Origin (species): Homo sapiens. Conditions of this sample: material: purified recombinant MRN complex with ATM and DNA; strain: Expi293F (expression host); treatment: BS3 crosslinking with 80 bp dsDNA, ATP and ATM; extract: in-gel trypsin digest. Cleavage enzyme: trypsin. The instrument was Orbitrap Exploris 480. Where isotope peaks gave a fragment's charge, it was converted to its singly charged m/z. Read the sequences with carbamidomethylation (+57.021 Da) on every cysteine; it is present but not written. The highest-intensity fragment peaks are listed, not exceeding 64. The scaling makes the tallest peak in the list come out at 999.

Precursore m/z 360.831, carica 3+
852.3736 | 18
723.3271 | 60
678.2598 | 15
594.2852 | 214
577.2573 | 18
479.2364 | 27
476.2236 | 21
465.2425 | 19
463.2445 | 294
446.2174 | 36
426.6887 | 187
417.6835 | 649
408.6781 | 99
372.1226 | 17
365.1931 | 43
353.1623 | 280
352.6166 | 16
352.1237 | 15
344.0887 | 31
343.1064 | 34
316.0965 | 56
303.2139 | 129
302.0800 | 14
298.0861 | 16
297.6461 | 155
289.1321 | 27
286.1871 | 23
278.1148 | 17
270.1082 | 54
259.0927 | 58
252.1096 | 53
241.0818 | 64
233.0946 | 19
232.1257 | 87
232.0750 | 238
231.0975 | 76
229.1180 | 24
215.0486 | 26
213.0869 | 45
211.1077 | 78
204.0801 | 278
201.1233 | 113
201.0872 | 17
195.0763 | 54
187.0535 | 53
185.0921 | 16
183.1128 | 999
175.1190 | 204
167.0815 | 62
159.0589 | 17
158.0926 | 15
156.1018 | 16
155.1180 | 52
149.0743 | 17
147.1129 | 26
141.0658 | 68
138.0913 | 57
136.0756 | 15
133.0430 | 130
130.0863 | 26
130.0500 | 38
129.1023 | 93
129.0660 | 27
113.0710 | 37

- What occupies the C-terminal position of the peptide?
  Arginine, written R.

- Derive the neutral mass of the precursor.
  1079.471 Da, found by subtracting 1.00728 from the m/z and multiplying the difference by 3.

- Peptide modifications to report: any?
  No, there is none to report.

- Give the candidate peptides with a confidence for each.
  - EVEEMCKR: firm, 99%

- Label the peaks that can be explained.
  Imm-C(cam) = 133.0430 | y1-NH3 = 158.0926 | y1 = 175.1190 | a2 = 201.1233 | b2-H2O = 211.1077 | b2 = 229.1180 | internal EE-CO = 231.0975 | y3^2+ = 232.1257 | internal EE-H2O = 241.0818 | internal EE = 259.0927 | y2-NH3 = 286.1871 | y4-NH3^2+ = 289.1321 | y4^2+ = 297.6461 | y2 = 303.2139 | y5-H2O^2+ = 353.1623 | y6-H2O^2+ = 417.6835 | y6^2+ = 426.6887 | y3-NH3 = 446.2174 | y3 = 463.2445 | y7^2+ = 476.2236 | y4-NH3 = 577.2573 | y4 = 594.2852 | y5 = 723.3271 | y6 = 852.3736

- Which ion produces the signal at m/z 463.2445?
  m/z 463.2445 is identified as y3, representing the last 3 residues (CKR), charge 1+.

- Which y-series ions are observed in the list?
  y1, y2, y3, y4, y5, y6 and y7.

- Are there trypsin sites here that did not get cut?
  1, located after K7.

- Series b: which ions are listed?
  b2.